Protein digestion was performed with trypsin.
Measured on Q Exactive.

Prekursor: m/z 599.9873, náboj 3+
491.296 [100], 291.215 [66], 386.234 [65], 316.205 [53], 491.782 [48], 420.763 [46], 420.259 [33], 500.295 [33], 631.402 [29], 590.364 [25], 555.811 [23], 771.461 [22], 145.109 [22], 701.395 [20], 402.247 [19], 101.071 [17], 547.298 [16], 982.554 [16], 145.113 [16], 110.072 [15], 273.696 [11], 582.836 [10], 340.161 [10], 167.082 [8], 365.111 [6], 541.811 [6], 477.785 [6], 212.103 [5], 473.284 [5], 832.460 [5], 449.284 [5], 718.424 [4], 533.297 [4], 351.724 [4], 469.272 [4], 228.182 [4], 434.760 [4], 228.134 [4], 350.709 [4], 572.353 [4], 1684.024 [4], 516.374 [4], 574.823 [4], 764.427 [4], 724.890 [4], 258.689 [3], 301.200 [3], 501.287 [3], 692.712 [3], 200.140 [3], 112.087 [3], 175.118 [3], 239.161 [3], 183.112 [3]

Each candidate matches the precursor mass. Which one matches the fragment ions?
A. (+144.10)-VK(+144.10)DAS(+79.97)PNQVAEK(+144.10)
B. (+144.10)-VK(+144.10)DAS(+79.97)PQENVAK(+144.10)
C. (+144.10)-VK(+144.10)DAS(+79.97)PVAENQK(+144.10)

Answer: A

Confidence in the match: 0.99
Peak labels:
101.071 Q immonium
145.109 cleaved tag
200.140 int QV-28
212.103 int PN
228.134 int QV
258.689 b2^2+
291.215 y1
316.205 b3^2+
340.161 int PNQ
350.709 y5-18^2+
351.724 b4^2+
386.234 b5-98^2+
402.247 y2-18
420.259 y2
434.760 b6-98^2+
473.284 y3-18
491.296 y3
491.782 b7-98^2+
516.374 b2
555.811 b8-98^2+
572.353 y4-18
590.364 y4
631.402 b3
701.395 y5-17
718.424 y5
771.461 b5-98
832.460 y6
982.554 b7-98